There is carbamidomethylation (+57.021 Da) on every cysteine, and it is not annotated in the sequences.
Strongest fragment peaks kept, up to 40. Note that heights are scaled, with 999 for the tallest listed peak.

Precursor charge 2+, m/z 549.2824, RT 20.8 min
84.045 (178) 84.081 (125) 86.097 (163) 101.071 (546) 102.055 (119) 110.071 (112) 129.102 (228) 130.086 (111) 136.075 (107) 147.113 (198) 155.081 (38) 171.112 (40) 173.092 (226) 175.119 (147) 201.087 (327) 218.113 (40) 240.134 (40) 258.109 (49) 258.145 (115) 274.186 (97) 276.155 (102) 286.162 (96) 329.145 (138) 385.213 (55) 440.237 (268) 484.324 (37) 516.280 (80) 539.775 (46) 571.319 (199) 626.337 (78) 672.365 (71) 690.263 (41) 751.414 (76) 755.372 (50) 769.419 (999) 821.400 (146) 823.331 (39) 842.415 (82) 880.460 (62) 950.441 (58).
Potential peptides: {"AEQPTPAEVR": "99%"}
Formula: C46H76N14O17; Theoretical neutral mass: 1096.5513 Da; Mass error: -0.9 ppm; From protein: Laminin subunit beta-2 (100123956, A0A7M7H7N2); Protein positions: 1532-1541
Fragment matches:
y7: 769.42
immonium Q: 101.07
b2: 201.09
y8-18(2+): 440.24
a2: 173.09
y5: 571.32
immonium E-18: 84.05
y1: 175.12
b3: 329.15
immonium E: 102.06
y2: 274.19
y5(2+): 286.16
y7-18: 751.41
y6: 672.37
y7(2+): 385.21
int. EQ: 258.11

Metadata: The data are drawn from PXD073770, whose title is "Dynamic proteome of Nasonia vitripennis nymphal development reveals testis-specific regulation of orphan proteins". Origin (species): Nasonia vitripennis. enzyme=trypsin. Analysis was carried out on Q Exactive HF.